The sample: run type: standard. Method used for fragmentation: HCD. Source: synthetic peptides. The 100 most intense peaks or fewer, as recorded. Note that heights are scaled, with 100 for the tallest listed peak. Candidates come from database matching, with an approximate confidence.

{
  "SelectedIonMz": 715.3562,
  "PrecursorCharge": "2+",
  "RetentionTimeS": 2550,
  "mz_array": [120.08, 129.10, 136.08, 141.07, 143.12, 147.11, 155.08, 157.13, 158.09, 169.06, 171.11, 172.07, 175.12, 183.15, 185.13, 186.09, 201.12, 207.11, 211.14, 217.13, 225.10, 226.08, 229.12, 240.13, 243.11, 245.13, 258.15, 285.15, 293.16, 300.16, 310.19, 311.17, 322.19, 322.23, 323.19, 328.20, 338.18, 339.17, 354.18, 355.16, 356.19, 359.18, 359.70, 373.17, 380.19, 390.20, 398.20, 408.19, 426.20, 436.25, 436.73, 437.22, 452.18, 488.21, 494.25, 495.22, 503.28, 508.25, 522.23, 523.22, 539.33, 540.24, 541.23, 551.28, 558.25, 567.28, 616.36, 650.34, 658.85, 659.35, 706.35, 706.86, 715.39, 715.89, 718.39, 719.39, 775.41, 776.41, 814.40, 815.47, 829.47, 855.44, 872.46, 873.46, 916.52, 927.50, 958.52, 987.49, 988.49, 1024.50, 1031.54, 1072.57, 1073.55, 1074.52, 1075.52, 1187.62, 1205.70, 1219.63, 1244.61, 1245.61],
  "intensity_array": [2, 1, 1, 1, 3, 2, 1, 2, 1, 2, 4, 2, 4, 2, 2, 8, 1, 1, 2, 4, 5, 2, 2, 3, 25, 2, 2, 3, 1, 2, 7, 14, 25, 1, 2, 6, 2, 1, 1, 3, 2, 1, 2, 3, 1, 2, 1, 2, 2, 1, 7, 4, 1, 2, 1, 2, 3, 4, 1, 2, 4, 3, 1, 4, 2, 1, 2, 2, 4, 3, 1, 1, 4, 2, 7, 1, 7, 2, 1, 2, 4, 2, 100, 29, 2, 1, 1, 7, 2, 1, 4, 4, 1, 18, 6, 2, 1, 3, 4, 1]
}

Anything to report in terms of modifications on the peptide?
No modification to report.

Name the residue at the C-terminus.
That is arginine (R).

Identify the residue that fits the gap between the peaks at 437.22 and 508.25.
Measured gap 71.03 versus residue mass 71.04: a match to alanine (A).

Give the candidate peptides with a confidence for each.
ANGLSDPGPLADFR (prob. 0.99)

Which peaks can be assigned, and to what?
y1 175.12; y2 322.19; y3 437.22; y4 508.25; y6 718.39; y7 775.41; y8 872.46; y8++ 436.73; y9 987.49; y9++ 494.25; y10 1074.52; b2 186.09; b3 243.11; b4 356.19; b6 558.25; y8-NH3 855.44; b2-NH3 169.06; b3-H2O 225.10; b3-NH3 226.08; b4-H2O 338.18; b4-NH3 339.17; b5-NH3 426.20; b6-H2O 540.24; b6-NH3 541.23; a2 158.09; a4 328.20; prec-H2O++ 706.35; int(GL-CO) 143.12; int(PG) 155.08; int(LA-CO) 157.13; int(GL) 171.11; int(NG) 172.07; int(PL-CO) 183.15; int(LA) 185.13; int(LS) 201.12; int(PL) 211.14; int(GLS-H2O) 240.13; int(GLS) 258.15; int(NGL) 285.15; int(LAD) 300.16; int(GLSD) 373.17; int(PGPLA) 436.25; int(PGPLAD) 551.28; imm. F 120.08; y2 iso1 323.19; y6 iso1 719.39; y7 iso1 776.41; y8 iso1 873.46; y9 iso1 988.49; y10 iso1 1075.52